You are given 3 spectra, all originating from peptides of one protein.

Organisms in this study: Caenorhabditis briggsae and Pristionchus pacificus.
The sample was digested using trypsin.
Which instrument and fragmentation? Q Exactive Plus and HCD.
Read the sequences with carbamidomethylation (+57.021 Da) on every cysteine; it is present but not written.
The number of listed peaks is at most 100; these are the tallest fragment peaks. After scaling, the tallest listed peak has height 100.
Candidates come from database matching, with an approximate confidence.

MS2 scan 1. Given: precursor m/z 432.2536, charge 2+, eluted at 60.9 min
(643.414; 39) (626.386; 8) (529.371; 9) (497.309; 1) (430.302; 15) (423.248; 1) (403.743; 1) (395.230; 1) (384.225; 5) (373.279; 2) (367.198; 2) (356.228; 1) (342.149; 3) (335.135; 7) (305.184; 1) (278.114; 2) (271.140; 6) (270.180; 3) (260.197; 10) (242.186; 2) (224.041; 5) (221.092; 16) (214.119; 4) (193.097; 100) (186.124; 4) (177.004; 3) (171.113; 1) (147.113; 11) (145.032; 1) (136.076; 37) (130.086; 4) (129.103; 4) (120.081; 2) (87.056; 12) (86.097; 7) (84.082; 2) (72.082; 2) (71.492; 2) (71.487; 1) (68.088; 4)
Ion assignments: 147.113 = y1, 260.197 = y2, 373.279 = y3, 430.302 = y4, 529.371 = y5, 643.414 = y6, 403.743 = y7++, 221.092 = b2, 335.135 = b3, 129.103 = y1-H2O, 130.086 = y1-NH3, 242.186 = y2-H2O, 626.386 = y6-NH3, 395.230 = y7-NH3++, 193.097 = a2, 423.248 = prec-H2O++, 171.113 = internal GL, 186.124 = internal NV-CO, 214.119 = internal NV, 270.180 = internal VGL, 271.140 = internal NVG, 278.114 = internal YN, 384.225 = internal NVGL, 72.082 = immonium V, 84.082 = immonium K-NH3, 86.097 = immonium L/I, 87.056 = immonium N, 136.076 = immonium Y
Best match: GYNVGLLK (0.99)

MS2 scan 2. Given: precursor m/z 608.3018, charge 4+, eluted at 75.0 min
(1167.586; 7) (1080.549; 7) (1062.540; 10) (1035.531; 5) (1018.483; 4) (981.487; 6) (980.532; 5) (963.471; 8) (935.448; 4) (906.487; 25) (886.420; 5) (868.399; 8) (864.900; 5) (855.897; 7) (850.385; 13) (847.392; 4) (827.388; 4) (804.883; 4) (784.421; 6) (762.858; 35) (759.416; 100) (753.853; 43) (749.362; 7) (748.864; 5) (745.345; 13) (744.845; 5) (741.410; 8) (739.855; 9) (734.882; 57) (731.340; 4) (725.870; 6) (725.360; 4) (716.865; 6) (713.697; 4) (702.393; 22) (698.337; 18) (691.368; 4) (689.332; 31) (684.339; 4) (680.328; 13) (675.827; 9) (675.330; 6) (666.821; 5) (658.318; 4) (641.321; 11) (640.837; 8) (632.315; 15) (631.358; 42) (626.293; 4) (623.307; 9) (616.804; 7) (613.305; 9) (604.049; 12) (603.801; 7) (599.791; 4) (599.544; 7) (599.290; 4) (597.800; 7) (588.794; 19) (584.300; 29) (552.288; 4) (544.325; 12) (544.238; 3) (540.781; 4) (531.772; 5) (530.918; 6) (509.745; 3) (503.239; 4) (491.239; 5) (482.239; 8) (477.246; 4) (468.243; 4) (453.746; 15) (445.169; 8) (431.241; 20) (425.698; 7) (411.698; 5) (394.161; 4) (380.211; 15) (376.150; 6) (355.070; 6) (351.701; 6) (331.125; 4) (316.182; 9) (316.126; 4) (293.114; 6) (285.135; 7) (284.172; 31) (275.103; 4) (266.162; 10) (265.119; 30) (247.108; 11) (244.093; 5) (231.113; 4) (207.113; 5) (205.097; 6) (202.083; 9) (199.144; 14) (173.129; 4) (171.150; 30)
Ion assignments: 284.172 = y2, 431.241 = y3, 544.325 = y4, 631.358 = y5, 316.182 = y5++, 702.393 = y6, 351.701 = y6++, 759.416 = y7, 380.211 = y7++, 906.487 = y8, 453.746 = y8++, 1035.531 = y9, 675.827 = y12++, 725.360 = y13++, 293.114 = b2, 394.161 = b3, 731.340 = b6, 868.399 = b7, 981.487 = b8, 491.239 = b8++, 1080.549 = b9, 540.781 = b9++, 597.800 = b10++, 641.321 = b11++, 698.337 = b12++, 762.858 = b13++, 864.900 = b15++, 266.162 = y2-H2O, 741.410 = y7-H2O, 666.821 = y12-H2O++, 275.103 = b2-H2O, 376.150 = b3-H2O, 626.293 = b5-H2O, 850.385 = b7-H2O, 425.698 = b7-H2O++, 963.471 = b8-H2O, 482.239 = b8-H2O++, 1062.540 = b9-H2O, 531.772 = b9-H2O++, 588.794 = b10-H2O++, 632.315 = b11-H2O++, 689.332 = b12-H2O++, 753.853 = b13-H2O++, 827.388 = b14-H2O++, 855.897 = b15-H2O++, 265.119 = a2, 603.801 = prec-H2O++++, 604.049 = prec-NH3++++, 202.083 = internal NS, 205.097 = internal FG, 244.093 = internal NE, 285.135 = internal FH, 316.126 = internal NSN, 331.125 = internal SNE, 445.169 = internal NSNE
Best match: EYTLHSHIVNSNEFGASLFHK (0.99)

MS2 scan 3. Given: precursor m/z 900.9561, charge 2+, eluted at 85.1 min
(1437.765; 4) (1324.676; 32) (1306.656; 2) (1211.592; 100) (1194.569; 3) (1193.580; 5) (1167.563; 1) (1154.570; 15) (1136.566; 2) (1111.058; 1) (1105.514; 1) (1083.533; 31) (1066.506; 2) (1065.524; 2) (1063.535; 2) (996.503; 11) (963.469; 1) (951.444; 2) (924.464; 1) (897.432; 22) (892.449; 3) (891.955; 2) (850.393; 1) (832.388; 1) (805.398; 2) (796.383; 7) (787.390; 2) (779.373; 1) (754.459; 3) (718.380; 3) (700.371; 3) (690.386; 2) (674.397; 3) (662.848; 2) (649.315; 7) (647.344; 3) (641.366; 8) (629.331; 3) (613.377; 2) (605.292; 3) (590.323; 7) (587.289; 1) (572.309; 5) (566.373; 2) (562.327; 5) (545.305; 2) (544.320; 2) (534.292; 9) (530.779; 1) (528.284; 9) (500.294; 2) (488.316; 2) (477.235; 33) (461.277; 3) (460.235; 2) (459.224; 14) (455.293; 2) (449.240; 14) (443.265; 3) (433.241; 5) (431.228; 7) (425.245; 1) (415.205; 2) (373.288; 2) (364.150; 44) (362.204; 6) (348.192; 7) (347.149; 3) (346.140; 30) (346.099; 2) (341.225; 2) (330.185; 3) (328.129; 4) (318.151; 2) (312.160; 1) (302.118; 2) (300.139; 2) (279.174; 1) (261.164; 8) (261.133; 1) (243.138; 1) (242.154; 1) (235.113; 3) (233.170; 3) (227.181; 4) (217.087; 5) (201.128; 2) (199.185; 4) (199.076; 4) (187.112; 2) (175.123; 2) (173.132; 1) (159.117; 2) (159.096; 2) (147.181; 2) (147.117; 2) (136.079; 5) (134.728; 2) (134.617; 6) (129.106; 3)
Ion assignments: 362.204 = y3, 433.241 = y4, 534.292 = y5, 649.315 = y6, 796.383 = y7, 897.432 = y8, 996.503 = y9, 1083.533 = y10, 1154.570 = y11, 1211.592 = y12, 1324.676 = y13, 662.848 = y13++, 1437.765 = y14, 364.150 = b3, 477.235 = b4, 590.323 = b5, 647.344 = b6, 718.380 = b7, 1065.524 = y10-H2O, 1066.506 = y10-NH3, 1136.566 = y11-H2O, 1193.580 = y12-H2O, 1194.569 = y12-NH3, 1306.656 = y13-H2O, 346.140 = b3-H2O, 459.224 = b4-H2O, 572.309 = b5-H2O, 629.331 = b6-H2O, 700.371 = b7-H2O, 449.240 = a4, 562.327 = a5, 690.386 = a7, 891.955 = prec-H2O++, 892.449 = prec-NH3++, 348.192 = internal SFL, 461.277 = internal SFLI
Best match: ESFLIGASVTFDTATNK (0.99)

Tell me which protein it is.
Vdac-1 (WBGene00091110, A0A2A6BH84, Pristionchus pacificus).

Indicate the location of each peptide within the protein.
GYNVGLLK (20-27), ESFLIGASVTFDTATNK (207-223), EYTLHSHIVNSNEFGASLFHK (237-257).

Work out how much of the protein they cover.
Of 343 residues, they cover 46 (13%).